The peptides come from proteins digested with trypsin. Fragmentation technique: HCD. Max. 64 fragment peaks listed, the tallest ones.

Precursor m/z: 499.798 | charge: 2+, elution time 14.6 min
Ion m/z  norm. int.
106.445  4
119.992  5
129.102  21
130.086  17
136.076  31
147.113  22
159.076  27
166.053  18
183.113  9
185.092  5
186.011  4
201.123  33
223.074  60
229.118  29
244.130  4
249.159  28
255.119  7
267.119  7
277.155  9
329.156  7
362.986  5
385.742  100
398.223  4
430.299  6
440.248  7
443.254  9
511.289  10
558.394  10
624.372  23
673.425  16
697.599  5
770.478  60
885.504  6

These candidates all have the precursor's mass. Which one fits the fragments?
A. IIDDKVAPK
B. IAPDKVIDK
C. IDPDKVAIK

C, namely IDPDKVAIK.

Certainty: firm
Fragment matches:
  147.11 y1
  430.30 y4
  558.39 y5
  673.43 y6
  770.48 y7
  385.74 y7²⁺
  885.50 y8
  443.25 y8²⁺
  229.12 b2
  129.10 y1-H2O
  130.09 y1-NH3
  201.12 a2
  244.13 internal-DK
  440.25 internal-PDKV
  511.29 internal-PDKVA
  624.37 internal-PDKVAI